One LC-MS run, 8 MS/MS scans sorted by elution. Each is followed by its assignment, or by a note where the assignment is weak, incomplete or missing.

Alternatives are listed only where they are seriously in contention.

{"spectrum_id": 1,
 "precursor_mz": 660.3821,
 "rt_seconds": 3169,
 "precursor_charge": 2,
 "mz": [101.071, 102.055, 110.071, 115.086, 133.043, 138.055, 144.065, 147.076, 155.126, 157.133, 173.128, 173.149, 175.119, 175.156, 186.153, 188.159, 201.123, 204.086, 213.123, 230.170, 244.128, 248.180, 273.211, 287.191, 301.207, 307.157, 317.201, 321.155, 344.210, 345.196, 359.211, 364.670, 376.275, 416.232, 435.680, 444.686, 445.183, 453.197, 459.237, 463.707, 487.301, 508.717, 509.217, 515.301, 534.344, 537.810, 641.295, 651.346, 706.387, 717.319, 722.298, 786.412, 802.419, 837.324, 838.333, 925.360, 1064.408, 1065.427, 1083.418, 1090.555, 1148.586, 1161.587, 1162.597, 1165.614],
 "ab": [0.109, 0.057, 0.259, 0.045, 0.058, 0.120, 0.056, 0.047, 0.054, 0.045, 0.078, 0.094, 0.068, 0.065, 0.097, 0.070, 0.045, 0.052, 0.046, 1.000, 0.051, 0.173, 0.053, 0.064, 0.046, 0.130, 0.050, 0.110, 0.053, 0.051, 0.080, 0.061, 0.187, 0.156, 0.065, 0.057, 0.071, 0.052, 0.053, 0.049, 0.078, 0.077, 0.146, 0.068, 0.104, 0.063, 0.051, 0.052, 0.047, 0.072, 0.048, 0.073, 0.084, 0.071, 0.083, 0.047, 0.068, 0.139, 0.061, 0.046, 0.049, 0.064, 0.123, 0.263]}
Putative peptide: (tmt)-GEVVGDSAK(tmt)
Confidence: fair
Observed mass: 1318.750 Da
Peaks accounted for: 102.055 (imm(E)), 230.170 (intact tag), 287.191 (b1), 376.275 (y1), 416.232 (b2), 487.301 (a3), 515.301 (b3), 534.344 (y3), 706.387 (y5), 786.412 (b6)

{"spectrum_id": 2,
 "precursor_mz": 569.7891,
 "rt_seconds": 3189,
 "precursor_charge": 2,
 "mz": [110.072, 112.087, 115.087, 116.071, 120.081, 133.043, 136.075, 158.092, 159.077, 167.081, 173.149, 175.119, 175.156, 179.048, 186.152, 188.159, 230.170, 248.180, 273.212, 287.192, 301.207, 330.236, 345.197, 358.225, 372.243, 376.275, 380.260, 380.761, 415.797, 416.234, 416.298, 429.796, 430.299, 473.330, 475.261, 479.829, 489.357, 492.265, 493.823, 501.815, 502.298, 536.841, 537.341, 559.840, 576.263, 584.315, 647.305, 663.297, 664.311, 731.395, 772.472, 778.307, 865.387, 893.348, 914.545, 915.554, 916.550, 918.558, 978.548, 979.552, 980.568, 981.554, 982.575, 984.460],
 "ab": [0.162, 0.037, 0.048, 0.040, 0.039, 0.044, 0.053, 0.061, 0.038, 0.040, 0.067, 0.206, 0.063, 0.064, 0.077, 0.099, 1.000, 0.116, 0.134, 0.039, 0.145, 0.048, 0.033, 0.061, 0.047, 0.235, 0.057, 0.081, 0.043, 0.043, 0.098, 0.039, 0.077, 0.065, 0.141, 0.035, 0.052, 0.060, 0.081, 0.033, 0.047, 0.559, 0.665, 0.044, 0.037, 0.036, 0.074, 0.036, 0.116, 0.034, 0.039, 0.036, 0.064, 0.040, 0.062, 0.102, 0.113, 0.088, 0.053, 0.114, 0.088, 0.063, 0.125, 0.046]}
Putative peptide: (tmt)-FDGDSNVR
Confidence: tentative
Observed mass: 1137.564 Da
Peaks accounted for: 112.087 (imm(R-17)), 120.081 (imm(F)), 158.092 (y1-17), 175.119 (y1), 230.170 (intact tag), 475.261 (y4), 492.265 (b2), 647.305 (y6), 664.311 (b4), 865.387 (b6)

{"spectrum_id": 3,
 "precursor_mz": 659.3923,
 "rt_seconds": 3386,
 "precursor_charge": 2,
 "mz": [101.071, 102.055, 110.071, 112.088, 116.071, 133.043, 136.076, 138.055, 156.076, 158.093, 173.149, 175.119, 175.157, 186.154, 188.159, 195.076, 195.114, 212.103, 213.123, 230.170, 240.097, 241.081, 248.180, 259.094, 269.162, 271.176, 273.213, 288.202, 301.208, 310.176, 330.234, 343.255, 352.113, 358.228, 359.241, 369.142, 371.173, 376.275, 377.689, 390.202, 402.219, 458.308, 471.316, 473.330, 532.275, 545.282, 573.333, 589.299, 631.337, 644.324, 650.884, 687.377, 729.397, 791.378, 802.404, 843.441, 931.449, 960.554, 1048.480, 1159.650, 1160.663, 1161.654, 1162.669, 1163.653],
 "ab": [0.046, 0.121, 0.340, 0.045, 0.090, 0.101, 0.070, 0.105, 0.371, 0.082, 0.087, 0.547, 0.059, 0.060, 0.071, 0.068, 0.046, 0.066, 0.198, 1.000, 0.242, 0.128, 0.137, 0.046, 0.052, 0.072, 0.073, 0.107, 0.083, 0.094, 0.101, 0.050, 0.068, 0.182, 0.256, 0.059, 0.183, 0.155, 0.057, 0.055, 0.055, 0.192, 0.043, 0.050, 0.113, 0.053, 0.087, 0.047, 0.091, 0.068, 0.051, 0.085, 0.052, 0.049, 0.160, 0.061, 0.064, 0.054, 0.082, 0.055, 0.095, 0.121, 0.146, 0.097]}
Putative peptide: (tmt)-QIEENVK(tmt)
Confidence: fair
Observed mass: 1316.770 Da
Peaks accounted for: 101.071 (imm(Q)), 102.055 (imm(E)), 230.170 (intact tag), 330.234 (a1), 358.228 (b1), 376.275 (y1), 471.316 (b2), 650.884 (precursor-17^2+), 729.397 (b4), 843.441 (b5), 960.554 (y6)

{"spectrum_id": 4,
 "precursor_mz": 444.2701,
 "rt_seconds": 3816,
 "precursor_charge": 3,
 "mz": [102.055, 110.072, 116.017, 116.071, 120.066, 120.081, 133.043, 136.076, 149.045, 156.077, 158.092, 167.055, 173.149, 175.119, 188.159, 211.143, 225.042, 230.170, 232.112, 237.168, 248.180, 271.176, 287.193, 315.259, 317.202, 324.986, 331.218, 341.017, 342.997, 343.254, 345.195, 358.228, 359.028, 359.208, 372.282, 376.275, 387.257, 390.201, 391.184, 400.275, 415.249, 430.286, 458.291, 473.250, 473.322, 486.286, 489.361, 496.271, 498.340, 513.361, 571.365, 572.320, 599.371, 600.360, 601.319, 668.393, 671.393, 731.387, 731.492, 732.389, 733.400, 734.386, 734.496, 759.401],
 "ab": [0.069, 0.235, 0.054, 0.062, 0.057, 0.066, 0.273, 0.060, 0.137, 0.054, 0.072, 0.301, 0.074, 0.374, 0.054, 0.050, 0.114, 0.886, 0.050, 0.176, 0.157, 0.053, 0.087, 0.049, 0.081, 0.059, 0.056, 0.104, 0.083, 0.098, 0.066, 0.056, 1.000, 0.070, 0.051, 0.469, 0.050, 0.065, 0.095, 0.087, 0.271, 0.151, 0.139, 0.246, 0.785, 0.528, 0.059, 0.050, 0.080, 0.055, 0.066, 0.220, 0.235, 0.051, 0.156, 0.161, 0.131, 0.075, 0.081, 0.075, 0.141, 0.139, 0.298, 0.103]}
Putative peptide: (tmt)-GQAIC(cam)VPK(tmt)
Confidence: firm
Share of listed intensity explained: 31%; Observed mass: 1329.788 Da; Peptide ends: one end was not made by the enzyme; Stretches of unproven order: none
Peaks accounted for: 133.043 (imm(C(cam))), 230.170 (intact tag), 237.168 (y2^2+), 287.193 (b1), 376.275 (y1), 387.257 (a2), 415.249 (b2), 458.291 (a3), 486.286 (b3), 599.371 (b4), 759.401 (b5)

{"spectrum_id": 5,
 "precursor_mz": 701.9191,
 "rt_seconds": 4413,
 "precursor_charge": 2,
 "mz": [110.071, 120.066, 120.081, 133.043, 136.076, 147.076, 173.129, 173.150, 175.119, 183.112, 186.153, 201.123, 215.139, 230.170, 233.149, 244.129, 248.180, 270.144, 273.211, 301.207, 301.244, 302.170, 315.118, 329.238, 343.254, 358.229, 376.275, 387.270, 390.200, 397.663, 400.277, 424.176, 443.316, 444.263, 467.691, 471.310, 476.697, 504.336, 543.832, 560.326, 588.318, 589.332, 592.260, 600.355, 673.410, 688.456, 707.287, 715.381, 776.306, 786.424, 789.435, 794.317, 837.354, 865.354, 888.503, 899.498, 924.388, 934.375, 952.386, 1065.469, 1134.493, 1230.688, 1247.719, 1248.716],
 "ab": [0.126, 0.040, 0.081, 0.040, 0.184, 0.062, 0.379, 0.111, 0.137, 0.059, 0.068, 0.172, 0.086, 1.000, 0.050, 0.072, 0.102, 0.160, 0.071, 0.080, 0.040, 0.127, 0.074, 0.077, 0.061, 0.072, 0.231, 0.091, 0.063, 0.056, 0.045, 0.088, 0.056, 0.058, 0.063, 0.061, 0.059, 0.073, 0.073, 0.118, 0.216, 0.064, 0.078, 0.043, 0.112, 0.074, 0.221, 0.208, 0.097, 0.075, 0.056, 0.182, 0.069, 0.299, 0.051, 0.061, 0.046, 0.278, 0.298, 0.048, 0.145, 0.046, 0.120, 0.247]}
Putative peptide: (tmt)-AGLEDALQK(tmt)
Confidence: good
Share of listed intensity explained: 27%; Observed mass: 1401.824 Da; Peptide ends: one end was not made by the enzyme; Stretches of unproven order: none
Peaks accounted for: 230.170 (intact tag), 273.211 (a1), 301.207 (b1), 358.229 (b2), 376.275 (y1), 443.316 (a3), 471.310 (b3), 504.336 (y2), 600.355 (b4), 688.456 (y4), 715.381 (b5), 786.424 (b6), 899.498 (b7)

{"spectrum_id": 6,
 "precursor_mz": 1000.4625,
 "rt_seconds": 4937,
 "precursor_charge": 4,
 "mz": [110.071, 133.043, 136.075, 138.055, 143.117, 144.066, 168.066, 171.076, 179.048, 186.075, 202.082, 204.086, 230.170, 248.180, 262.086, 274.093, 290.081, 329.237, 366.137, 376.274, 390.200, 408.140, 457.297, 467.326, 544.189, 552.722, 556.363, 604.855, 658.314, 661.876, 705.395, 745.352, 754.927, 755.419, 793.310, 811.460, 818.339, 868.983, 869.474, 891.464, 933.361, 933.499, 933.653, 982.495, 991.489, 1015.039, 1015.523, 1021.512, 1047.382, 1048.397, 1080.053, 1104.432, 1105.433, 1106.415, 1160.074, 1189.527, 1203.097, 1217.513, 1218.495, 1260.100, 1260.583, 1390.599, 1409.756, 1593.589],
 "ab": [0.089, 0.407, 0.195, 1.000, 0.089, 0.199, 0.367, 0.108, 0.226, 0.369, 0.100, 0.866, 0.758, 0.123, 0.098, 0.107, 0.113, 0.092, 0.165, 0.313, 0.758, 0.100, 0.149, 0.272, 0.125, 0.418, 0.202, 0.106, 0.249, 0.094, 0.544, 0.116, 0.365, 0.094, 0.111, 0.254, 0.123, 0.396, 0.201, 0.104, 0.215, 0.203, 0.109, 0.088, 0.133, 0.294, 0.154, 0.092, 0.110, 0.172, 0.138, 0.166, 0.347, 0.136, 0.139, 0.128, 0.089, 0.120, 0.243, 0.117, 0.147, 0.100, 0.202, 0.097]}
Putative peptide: (tmt)-C(cam)PGNC(cam)DNGLC(cam)TNSC(cam)EYEDLVSNC(cam)DSLK(tmt)K(tmt) with an M+2 precursor
Confidence: good
Share of listed intensity explained: 48%; Observed mass: 3997.821 Da (M+2 peak); Stretches of unproven order: P2-N4, N7-G8, C10-T11, S13-E15, C23-D24, S25-K27
Peaks accounted for: 133.043 (imm(C(cam))), 136.075 (imm(Y)), 230.170 (intact tag), 376.274 (y1), 390.200 (b1), 408.140 (int YED), 467.326 (y4^2+), 604.855 (y6^2+), 658.314 (b4), 661.876 (y7^2+), 705.395 (y8^2+), 754.927 (y9^2+), 811.460 (y10^2+), 818.339 (b5), 868.983 (y11^2+), 933.361 (b6), 933.499 (y12^2+), 933.653 (y4), 1015.039 (y13^2+), 1104.432 (b8), 1105.433 (b8 13C), 1189.527 (a9), 1203.097 (y16^2+), 1217.513 (b9), 1260.100 (y17^2+), 1409.756 (y8)

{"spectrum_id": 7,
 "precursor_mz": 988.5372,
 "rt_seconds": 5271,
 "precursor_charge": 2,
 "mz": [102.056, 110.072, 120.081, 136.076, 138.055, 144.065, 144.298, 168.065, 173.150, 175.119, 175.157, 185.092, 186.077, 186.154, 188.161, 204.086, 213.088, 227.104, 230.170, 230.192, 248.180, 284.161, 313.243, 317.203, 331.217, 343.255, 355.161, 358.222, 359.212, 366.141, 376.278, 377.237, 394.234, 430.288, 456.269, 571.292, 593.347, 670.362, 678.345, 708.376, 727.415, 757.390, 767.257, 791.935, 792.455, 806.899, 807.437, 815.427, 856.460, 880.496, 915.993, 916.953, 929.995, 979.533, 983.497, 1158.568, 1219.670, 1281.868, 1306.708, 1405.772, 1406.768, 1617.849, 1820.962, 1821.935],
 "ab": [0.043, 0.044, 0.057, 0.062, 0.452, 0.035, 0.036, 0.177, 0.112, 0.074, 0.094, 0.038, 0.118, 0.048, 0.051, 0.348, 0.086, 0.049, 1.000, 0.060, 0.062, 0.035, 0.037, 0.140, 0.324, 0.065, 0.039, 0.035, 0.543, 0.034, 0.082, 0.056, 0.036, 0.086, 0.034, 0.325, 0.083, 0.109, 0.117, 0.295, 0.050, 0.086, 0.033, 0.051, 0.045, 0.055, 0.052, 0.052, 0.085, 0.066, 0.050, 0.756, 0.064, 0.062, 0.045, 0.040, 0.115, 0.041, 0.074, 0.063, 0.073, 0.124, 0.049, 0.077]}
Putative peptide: (tmt)-EPDVSPEIK(tmt)EEFV
Confidence: tentative
Other possibilities: (tmt)-EPDVSPELK(tmt)EEFV (tentative)
Observed mass: 1975.060 Da
Peaks accounted for (first sequence): 102.056 (imm(E)), 120.081 (imm(F)), 230.170 (intact tag), 284.161 (int VSP), 331.217 (a1), 359.212 (b1), 456.269 (b2), 571.292 (b3), 670.362 (b4), 727.415 (b9^2+), 757.390 (b5), 791.935 (b10^2+), 856.460 (b11^2+), 880.496 (y5), 929.995 (b12^2+), 979.533 (precursor-18^2+), 983.497 (b7), 1219.670 (y8), 1306.708 (y9), 1405.772 (y10), 1406.768 (y10 13C), 1617.849 (y12)

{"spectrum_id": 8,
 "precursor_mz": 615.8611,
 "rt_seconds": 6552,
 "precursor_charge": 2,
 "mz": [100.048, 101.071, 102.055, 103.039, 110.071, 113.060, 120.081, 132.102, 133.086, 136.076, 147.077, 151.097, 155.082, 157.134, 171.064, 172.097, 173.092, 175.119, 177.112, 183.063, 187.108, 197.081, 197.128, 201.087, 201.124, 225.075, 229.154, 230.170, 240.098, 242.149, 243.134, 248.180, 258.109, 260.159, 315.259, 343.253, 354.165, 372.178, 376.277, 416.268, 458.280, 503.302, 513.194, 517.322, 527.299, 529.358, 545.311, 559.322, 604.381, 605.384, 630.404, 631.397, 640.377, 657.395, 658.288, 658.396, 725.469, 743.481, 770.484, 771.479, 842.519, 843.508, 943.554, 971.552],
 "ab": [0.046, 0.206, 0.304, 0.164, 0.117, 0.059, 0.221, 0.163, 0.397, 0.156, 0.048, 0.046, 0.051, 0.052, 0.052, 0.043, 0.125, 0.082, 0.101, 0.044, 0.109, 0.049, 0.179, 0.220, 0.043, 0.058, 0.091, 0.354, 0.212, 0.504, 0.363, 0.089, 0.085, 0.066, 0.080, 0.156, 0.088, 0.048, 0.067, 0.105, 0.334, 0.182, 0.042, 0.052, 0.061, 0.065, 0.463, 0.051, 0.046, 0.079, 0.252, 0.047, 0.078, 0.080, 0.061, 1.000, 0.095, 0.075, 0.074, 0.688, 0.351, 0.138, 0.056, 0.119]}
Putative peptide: (tmt)-LDSLLAEQL
Confidence: firm
Share of listed intensity explained: 64%; Observed mass: 1229.708 Da; Peptide ends: one end was not made by the enzyme; Stretches of unproven order: none
Peaks accounted for: 101.071 (imm(Q)), 102.055 (imm(E)), 132.102 (y1), 173.092 (int AE-28), 201.087 (int AE), 201.124 (int SL), 230.170 (intact tag), 240.098 (int EQ-18), 242.149 (y2-18), 243.134 (y2-17), 258.109 (int EQ), 260.159 (y2), 315.259 (a1), 343.253 (b1), 372.178 (y3-17), 458.280 (b2), 517.322 (a3), 527.299 (b3-18), 545.311 (b3), 630.404 (a4), 658.396 (b4), 743.481 (a5), 771.479 (b5), 842.519 (b6), 971.552 (b7)

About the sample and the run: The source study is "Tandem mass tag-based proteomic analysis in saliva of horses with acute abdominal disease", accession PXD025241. Species of origin: Equus caballus. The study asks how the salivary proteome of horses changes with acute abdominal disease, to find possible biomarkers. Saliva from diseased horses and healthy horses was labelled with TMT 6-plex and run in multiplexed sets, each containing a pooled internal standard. Recorded for this sample: material: saliva; mixed conditions: acute abdominal disease and healthy horses with pooled internal standard. Peptides were generated by digestion with trypsin. Instrument for these spectra: Q Exactive Plus.